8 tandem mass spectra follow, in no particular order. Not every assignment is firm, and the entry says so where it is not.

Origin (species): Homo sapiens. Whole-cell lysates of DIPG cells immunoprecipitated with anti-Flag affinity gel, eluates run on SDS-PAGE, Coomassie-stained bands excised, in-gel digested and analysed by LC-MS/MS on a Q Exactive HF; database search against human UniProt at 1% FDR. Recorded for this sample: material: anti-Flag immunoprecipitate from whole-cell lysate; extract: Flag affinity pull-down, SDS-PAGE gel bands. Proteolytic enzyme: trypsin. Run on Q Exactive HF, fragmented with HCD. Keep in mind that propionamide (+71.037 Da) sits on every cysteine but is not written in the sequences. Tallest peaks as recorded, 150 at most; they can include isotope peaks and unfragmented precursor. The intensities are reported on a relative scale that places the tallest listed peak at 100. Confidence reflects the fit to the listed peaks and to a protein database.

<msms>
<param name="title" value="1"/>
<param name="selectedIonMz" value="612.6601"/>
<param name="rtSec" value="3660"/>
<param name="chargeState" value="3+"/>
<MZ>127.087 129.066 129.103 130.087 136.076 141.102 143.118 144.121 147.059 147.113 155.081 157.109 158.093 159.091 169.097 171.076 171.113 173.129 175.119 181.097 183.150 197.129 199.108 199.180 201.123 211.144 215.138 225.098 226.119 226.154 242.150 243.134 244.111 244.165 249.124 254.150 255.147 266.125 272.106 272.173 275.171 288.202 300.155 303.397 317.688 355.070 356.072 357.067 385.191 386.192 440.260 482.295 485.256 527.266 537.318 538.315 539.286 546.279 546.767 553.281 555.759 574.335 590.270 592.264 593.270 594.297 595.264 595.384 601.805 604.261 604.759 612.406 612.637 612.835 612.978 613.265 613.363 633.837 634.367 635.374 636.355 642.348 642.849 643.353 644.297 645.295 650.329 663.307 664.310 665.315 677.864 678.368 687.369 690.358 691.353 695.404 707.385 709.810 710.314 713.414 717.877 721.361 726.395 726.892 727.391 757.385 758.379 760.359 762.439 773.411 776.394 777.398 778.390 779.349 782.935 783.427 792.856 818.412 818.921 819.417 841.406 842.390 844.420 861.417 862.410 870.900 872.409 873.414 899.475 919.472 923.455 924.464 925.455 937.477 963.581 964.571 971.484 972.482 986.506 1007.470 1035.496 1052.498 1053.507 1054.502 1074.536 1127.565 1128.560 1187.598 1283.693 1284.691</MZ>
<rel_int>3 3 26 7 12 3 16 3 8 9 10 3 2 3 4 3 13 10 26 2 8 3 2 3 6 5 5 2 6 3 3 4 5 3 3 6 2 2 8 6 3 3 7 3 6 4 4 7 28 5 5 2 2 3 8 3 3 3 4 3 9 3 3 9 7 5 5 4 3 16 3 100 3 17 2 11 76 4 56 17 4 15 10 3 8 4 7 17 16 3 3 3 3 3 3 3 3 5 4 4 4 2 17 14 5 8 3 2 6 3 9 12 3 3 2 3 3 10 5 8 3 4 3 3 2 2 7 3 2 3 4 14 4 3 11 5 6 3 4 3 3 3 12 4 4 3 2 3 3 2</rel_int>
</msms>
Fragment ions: 175.119 [y1], 272.173 [y2], 440.260 [y4], 537.318 [y5], 634.367 [y6], 317.688 [y6(2+)], 762.439 [y7], 899.475 [y8], 986.506 [y9], 1283.693 [y12], 642.348 [y12(2+)], 677.864 [y13(2+)], 726.395 [y14(2+)], 782.935 [y15(2+)], 272.106 [b2], 385.191 [b3], 553.281 [b5], 650.329 [b6], 937.477 [b9], 1074.536 [b10], 601.805 [b11(2+)], 157.109 [y1-18], 158.093 [y1-17], 255.147 [y2-17], 485.256 [y9-17(2+)], 633.837 [y12-17(2+)], 717.877 [y14-17(2+)], 919.472 [b9-18], 147.059 [a1], 244.111 [a2], 386.192 [b3 iso1], 635.374 [y6 iso1], 642.849 [y12(2+) iso1], 643.353 [y12(2+) iso2], 678.368 [y13(2+) iso1], 726.892 [y14(2+) iso1], 727.391 [y14(2+) iso2], 1284.691 [y12 iso1]
Assignment: [+43.0058]-MPLPAPSLSHQPPPAPR [good, 85%]; else other [speculative, 15%]
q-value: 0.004
Organism: Homo sapiens
Measured neutral mass: 1834.958 Da
Stretches of unproven order: M1-P2, S7-L8, P14-A15

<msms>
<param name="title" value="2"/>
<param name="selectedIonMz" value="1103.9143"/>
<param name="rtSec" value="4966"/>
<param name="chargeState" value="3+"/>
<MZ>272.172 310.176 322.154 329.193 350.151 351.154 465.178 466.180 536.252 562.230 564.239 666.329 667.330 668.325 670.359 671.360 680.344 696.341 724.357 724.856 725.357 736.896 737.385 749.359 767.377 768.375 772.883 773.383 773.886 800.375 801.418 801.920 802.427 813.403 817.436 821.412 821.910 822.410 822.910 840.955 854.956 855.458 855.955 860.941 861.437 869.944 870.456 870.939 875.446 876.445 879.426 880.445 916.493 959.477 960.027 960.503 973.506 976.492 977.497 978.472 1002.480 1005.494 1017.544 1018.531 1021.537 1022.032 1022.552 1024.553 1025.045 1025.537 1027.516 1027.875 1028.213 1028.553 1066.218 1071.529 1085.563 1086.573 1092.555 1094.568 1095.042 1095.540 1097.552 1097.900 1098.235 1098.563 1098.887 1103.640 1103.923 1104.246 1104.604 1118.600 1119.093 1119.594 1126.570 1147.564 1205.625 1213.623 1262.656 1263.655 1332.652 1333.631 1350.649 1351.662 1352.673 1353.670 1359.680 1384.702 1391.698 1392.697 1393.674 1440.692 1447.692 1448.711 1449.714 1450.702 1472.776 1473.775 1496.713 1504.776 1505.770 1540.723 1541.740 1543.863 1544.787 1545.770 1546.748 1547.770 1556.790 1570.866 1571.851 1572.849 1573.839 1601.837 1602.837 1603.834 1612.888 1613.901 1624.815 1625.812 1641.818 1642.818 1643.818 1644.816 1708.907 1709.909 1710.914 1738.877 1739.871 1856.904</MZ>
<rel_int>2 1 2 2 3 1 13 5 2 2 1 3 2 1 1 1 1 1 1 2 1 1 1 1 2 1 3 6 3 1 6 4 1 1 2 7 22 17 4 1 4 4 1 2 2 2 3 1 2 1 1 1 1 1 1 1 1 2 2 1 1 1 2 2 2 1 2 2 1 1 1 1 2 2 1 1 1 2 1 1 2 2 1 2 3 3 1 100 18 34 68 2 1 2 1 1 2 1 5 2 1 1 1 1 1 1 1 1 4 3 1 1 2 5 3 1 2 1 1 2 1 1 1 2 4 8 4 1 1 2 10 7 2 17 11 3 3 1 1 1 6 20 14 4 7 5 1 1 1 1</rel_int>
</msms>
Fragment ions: 670.359 [y6], 817.436 [y7], 916.493 [y8], 1017.544 [y9], 1118.600 [y10], 1205.625 [y11], 1262.656 [y12], 1391.698 [y13], 696.341 [y13(2+)], 1504.776 [y14], 1601.837 [y15], 801.418 [y15(2+)], 1738.877 [y16], 869.944 [y16(2+)], 1027.875 [y28(3+)], 1066.218 [y29(3+)], 1002.480 [b9], 1359.680 [b12], 680.344 [b12(2+)], 1472.776 [b13], 736.896 [b13(2+)], 1571.851 [b14], 1708.907 [b15], 854.956 [b15(2+)], 960.027 [b17(2+)], 1024.553 [b18(2+)], 860.941 [y16-18(2+)], 1097.900 [parent-18(3+)], 671.360 [y6 iso1], 801.920 [y15(2+) iso1], 802.427 [y15(2+) iso2], 855.458 [b15(2+) iso1], 855.955 [b15(2+) iso2], 861.437 [y16-18(2+) iso1], 1028.213 [y28(3+) iso1], 1028.553 [y28(3+) iso2], 1098.235 [parent-18(3+) iso1], 1098.563 [parent-18(3+) iso2], 1119.594 [y10 iso1], 1263.655 [y12 iso1], 1392.697 [y13 iso1], 1473.775 [b13 iso1], 1505.770 [y14 iso1], 1572.849 [b14 iso1], 1573.839 [b14 iso2], 1602.837 [y15 iso1], 1603.834 [y15 iso2], 1709.909 [b15 iso1], 1710.914 [b15 iso2], 1739.871 [y16 iso1]
Assignment: LN[+0.9840]SVQSSERPLFLVHPIEGSTTVFHSLASR [good, 85%]; else LNSVQ[+0.9840]SSERPLFLVHPIEGSTTVFHSLASR [speculative, 5%]
These differ only in where the modification sits.
Organism: Homo sapiens
Measured neutral mass: 3308.721 Da
Stretches of unproven order: S3-R9, P10-F12, H25-R30

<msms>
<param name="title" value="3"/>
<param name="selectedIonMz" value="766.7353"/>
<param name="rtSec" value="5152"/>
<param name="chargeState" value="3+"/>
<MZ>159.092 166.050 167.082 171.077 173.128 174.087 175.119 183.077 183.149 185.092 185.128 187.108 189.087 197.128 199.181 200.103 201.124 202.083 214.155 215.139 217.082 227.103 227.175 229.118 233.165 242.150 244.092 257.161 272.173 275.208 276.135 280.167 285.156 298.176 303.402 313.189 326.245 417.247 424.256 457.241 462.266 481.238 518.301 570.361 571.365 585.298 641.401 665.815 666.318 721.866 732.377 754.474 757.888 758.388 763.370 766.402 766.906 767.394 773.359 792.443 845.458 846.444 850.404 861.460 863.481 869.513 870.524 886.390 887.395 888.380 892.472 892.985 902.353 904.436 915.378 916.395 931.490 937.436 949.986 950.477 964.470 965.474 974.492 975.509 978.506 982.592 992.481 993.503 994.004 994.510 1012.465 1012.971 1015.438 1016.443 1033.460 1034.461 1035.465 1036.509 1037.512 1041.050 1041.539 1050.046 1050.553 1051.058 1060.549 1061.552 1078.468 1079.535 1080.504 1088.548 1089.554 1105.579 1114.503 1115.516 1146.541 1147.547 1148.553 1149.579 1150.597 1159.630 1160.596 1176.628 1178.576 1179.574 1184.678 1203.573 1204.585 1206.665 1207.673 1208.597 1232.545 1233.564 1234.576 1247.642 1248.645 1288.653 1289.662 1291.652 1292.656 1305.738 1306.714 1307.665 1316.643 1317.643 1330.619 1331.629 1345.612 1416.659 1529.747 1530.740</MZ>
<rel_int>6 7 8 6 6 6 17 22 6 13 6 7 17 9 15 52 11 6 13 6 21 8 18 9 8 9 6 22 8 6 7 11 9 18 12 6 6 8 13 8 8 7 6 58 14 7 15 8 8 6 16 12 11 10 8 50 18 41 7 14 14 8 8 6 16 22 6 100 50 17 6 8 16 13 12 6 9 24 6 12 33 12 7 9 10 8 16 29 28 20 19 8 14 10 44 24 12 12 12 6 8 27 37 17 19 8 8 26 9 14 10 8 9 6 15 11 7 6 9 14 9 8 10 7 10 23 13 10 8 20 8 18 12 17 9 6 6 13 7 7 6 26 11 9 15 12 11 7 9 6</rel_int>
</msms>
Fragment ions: 275.208 [y2], 570.361 [y5], 641.401 [y6], 754.474 [y7], 869.513 [y8], 982.592 [y9], 1184.678 [y11], 892.472 [y16(2+)], 949.986 [y17(2+)], 993.503 [y18(2+)], 1050.046 [y19(2+)], 200.103 [b2], 313.189 [b3], 902.353 [b8], 1015.438 [b9], 1114.503 [b10], 1041.050 [y19-18(2+)], 1105.579 [y20-17(2+)], 183.077 [b2-17], 424.256 [int(PPTK)], 571.365 [y5 iso1], 870.524 [y8 iso1], 994.004 [y18(2+) iso1], 994.510 [y18(2+) iso2], 1016.443 [b9 iso1], 1050.553 [y19(2+) iso1], 1051.058 [y19(2+) iso2], 1115.516 [b10 iso1]
Assignment: AQLSDYSDIVTTLDLAPPTKK with a sodium ion in place of a proton (+21.982 Da); the site is not settled [good, 90%]
Organism: Homo sapiens
Measured neutral mass: 2297.184 Da

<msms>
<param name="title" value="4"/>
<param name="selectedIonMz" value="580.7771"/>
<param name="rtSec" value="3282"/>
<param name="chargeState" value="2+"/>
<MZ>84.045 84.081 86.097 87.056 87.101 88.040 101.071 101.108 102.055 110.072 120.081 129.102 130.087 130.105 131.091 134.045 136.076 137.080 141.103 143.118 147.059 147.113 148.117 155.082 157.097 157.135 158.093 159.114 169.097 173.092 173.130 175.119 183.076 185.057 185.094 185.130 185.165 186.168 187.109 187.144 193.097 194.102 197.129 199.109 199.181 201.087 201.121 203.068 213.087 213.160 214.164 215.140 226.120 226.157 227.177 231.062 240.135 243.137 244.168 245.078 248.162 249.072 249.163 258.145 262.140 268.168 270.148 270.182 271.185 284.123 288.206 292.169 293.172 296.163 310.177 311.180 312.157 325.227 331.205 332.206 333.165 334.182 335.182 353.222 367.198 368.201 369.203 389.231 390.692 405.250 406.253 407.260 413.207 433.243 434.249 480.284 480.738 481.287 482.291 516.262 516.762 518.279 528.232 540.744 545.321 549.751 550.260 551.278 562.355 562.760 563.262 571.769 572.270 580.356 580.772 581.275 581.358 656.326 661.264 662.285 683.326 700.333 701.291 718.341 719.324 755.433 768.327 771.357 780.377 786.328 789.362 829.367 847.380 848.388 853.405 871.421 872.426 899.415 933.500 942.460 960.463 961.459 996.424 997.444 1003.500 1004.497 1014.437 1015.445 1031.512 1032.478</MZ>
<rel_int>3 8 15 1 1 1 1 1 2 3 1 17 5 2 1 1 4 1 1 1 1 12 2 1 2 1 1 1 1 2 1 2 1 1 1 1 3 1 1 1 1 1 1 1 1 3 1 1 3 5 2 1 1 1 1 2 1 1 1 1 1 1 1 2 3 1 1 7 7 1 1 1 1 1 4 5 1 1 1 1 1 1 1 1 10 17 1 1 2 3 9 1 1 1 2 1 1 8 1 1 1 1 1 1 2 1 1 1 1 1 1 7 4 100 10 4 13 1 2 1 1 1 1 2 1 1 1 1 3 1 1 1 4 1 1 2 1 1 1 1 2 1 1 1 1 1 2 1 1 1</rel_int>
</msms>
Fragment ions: 147.113 [y1], 262.140 [y2], 847.380 [y7], 960.463 [y8], 480.738 [y8(2+)], 1031.512 [y9], 516.262 [y9(2+)], 201.087 [b2], 786.328 [b7], 899.415 [b8], 1014.437 [b9], 129.102 [y1-18], 130.087 [y1-17], 829.367 [y7-18], 942.460 [y8-18], 183.076 [b2-18], 296.163 [b3-18], 768.327 [b7-18], 996.424 [b9-18], 102.055 [a1], 173.092 [a2], 871.421 [a8], 571.769 [parent-18(2+)], 580.772 [parent(2+)], 84.045 [immonium E-18], 84.081 [immonium K-17], 86.097 [immonium L/I], 88.040 [immonium D], 101.108 [immonium K], 136.076 [immonium Y], 87.101 [immonium L/I iso1], 130.105 [y1-18 iso1], 131.091 [y1-17 iso1], 137.080 [immonium Y iso1], 148.117 [y1 iso1], 516.762 [y9(2+) iso1], 572.270 [parent-18(2+) iso1], 581.275 [parent(2+) iso1], 848.388 [y7 iso1], 872.426 [a8 iso1], 961.459 [y8 iso1], 1015.445 [b9 iso1]
Assignment: EAIEGTYIDK, carrying a sodium ion in place of a proton (+21.982 Da) at an undetermined site [good, 90%]
Organism: Homo sapiens
Measured neutral mass: 1159.540 Da

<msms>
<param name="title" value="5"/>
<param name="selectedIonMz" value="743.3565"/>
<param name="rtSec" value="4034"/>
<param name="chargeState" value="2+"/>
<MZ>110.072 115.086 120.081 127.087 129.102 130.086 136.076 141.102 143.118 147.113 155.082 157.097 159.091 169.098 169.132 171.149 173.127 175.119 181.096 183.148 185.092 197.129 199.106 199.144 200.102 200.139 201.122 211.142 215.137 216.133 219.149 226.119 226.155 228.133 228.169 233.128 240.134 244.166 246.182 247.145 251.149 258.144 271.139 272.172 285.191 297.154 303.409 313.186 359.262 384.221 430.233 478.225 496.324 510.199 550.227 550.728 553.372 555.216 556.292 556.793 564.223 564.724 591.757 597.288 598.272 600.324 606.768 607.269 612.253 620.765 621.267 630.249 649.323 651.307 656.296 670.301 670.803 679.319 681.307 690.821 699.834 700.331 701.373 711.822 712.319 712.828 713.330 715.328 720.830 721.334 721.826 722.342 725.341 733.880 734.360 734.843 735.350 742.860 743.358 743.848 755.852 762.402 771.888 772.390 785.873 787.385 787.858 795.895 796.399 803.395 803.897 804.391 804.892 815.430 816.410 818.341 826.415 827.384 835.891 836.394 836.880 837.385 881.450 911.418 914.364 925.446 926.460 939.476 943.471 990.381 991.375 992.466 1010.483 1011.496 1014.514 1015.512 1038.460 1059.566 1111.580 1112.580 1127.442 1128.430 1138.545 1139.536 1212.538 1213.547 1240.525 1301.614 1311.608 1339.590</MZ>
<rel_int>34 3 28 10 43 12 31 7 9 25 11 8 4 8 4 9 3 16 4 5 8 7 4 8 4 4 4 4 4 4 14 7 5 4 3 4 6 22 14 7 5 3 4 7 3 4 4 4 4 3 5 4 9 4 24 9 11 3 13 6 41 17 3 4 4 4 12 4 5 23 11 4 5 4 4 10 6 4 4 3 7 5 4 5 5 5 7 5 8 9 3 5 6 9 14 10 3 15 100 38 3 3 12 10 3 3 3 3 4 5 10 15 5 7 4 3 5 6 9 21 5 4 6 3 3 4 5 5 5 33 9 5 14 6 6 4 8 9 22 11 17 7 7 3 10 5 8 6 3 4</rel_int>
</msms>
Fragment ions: 147.113 [y1], 246.182 [y2], 359.262 [y3], 496.324 [y4], 881.450 [y7], 1010.483 [y8], 1138.545 [y9], 1301.614 [y10], 651.307 [y10(2+)], 699.834 [y11(2+)], 185.092 [b2], 990.381 [b8], 1127.442 [b9], 564.223 [b9(2+)], 1240.525 [b10], 620.765 [b10(2+)], 1339.590 [b11], 670.301 [b11(2+)], 129.102 [y1-18], 130.086 [y1-17], 228.169 [y2-18], 555.216 [b9-18(2+)], 612.253 [b10-17(2+)], 157.097 [a2], 1212.538 [a10], 734.843 [parent-17(2+)], 743.358 [parent(2+)], 110.072 [immonium H], 120.081 [immonium F], 136.076 [immonium Y], 564.724 [b9(2+) iso1], 621.267 [b10(2+) iso1], 670.803 [b11(2+) iso1], 700.331 [y11(2+) iso1], 735.350 [parent-17(2+) iso1], 1213.547 [a10 iso1]
Assignment: SPYQEFTDHLVK + a sodium ion in place of a proton (+21.982 Da) (site open) [good, 90%]
Organism: Homo sapiens
Measured neutral mass: 1484.698 Da

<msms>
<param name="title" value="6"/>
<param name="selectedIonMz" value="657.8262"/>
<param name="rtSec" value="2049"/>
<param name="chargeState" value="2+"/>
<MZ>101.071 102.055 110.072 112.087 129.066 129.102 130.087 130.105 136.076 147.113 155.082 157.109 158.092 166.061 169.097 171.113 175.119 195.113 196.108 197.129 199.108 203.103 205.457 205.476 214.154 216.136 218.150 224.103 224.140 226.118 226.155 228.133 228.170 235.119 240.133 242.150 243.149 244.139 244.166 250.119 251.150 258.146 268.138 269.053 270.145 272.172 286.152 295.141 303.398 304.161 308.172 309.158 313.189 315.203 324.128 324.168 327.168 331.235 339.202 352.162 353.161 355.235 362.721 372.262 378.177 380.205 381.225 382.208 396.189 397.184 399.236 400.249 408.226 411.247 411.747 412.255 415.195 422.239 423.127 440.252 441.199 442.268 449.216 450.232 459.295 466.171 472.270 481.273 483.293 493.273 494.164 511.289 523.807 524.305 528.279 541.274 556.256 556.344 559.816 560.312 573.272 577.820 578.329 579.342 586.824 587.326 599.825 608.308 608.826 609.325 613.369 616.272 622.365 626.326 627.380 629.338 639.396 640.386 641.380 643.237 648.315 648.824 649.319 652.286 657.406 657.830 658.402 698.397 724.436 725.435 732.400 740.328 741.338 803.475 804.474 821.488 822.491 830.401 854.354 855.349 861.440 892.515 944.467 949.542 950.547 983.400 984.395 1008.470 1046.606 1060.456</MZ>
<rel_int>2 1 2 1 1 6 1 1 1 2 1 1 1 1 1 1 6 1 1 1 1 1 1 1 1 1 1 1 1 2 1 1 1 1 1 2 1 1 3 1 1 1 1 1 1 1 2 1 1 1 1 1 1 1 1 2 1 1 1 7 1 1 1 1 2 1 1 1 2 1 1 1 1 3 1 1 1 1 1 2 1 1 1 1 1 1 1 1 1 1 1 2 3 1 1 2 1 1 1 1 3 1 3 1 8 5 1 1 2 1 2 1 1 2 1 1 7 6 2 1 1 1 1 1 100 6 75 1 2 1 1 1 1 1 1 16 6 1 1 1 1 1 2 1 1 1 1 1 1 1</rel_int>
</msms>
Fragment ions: 147.113 [y1], 244.166 [y2], 372.262 [y3], 459.295 [y4], 627.380 [y6], 724.436 [y7], 362.721 [y7(2+)], 821.488 [y8], 411.247 [y8(2+)], 892.515 [y9], 949.542 [y10], 1046.606 [y11], 523.807 [y11(2+)], 269.053 [b2], 423.127 [b4], 494.164 [b5], 129.102 [y1-18], 130.087 [y1-17], 226.155 [y2-18], 355.235 [y3-17], 442.268 [y4-17], 803.475 [y8-18], 396.189 [b5-98], 466.171 [a5], 649.319 [parent-17(2+)], 657.830 [parent(2+)], 226.118 [int(PGA)], 313.189 [int(SKP)], 450.232 [int(PPPAS)], 578.329 [int(PPPASK)], 130.105 [y1-18 iso1], 411.747 [y8(2+) iso1], 524.305 [y11(2+) iso1], 725.435 [y7 iso1], 804.474 [y8-18 iso1], 822.491 [y8 iso1], 950.547 [y10 iso1]
Assignment: TS[+79.9663]PGAPPPASKPK [good, 90%]; else T[+79.9663]SPGAPPPASKPK [speculative, 10%]
These differ only in where the modification sits.
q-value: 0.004
Organism: Homo sapiens
Measured neutral mass: 1313.638 Da
Stretches of unproven order: T1-S2, P8-A9

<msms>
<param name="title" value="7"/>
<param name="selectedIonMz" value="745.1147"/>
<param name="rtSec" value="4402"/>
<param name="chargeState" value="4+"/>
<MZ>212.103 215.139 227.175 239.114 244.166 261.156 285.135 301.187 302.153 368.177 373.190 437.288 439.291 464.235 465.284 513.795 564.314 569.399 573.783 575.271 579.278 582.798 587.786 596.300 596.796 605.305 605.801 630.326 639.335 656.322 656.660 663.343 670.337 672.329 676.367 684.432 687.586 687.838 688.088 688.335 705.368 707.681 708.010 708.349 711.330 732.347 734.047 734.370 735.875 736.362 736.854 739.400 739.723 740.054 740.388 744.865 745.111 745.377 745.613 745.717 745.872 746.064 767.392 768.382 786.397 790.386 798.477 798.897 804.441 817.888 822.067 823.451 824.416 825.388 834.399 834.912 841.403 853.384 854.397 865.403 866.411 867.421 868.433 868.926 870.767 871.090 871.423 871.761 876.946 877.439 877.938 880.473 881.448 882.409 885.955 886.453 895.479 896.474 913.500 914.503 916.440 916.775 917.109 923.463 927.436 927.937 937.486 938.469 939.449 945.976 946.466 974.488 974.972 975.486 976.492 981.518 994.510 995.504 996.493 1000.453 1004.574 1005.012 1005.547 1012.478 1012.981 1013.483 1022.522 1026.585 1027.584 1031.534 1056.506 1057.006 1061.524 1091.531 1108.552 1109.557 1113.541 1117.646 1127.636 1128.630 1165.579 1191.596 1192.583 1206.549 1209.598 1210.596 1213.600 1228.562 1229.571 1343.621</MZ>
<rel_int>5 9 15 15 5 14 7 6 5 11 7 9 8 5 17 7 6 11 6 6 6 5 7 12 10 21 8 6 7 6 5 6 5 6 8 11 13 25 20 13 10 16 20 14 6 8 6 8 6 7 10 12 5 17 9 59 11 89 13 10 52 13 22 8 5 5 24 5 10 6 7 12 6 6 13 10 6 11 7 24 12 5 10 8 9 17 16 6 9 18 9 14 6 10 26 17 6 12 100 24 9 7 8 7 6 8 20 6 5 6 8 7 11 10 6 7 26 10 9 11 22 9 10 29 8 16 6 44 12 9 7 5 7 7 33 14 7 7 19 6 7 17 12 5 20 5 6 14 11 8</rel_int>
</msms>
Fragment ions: -
Assignment: unidentified
Measured neutral mass: 2976.430 Da

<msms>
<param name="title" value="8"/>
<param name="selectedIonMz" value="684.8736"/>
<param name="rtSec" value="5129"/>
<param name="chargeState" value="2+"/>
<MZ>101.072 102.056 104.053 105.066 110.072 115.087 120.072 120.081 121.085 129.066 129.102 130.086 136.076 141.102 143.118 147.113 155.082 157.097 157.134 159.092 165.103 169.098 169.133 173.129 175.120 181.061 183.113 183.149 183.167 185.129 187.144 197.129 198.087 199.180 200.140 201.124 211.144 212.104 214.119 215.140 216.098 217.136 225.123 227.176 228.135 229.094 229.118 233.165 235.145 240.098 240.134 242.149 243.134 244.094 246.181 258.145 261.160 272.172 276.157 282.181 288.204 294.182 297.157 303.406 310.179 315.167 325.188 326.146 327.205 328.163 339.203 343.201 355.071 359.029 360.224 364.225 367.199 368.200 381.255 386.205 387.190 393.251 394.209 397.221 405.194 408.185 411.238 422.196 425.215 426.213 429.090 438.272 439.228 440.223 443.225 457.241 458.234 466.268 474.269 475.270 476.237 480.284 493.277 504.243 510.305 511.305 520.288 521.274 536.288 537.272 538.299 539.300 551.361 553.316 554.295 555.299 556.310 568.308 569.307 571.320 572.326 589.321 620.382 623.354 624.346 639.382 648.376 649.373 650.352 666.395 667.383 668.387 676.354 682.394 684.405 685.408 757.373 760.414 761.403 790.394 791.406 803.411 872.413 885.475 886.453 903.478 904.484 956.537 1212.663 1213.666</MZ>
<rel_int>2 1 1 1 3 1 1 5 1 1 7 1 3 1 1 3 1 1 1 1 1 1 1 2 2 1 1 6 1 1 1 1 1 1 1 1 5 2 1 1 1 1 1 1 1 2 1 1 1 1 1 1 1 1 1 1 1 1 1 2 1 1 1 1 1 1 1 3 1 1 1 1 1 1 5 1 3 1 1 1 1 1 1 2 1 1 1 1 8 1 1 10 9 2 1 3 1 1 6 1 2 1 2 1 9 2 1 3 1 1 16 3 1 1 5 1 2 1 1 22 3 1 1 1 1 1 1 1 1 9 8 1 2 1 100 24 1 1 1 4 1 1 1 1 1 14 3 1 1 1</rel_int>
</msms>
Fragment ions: 147.113 [y1], 276.157 [y2], 405.194 [y3], 476.237 [y4], 589.321 [y5], 676.354 [y6], 790.394 [y7], 903.478 [y8], 1212.663 [y11], 157.097 [b2], 367.199 [b4], 466.268 [b5], 130.086 [y1-17], 258.145 [y2-18], 387.190 [y3-18], 458.234 [y4-18], 571.320 [y5-18], 885.475 [y8-18], 886.453 [y8-17], 129.102 [a2], 339.203 [a4], 438.272 [a5], 102.056 [immonium E], 368.200 [b4 iso1], 572.326 [y5-18 iso1], 904.484 [y8 iso1], 1213.666 [y11 iso1]
Assignment: GVD[-18.0106]LVLNSLAEEK [good, 85%]; else other [speculative, 15%]
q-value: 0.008
Organism: Homo sapiens
Measured neutral mass: 1367.733 Da
Stretches of unproven order: G1-V2, D3-L4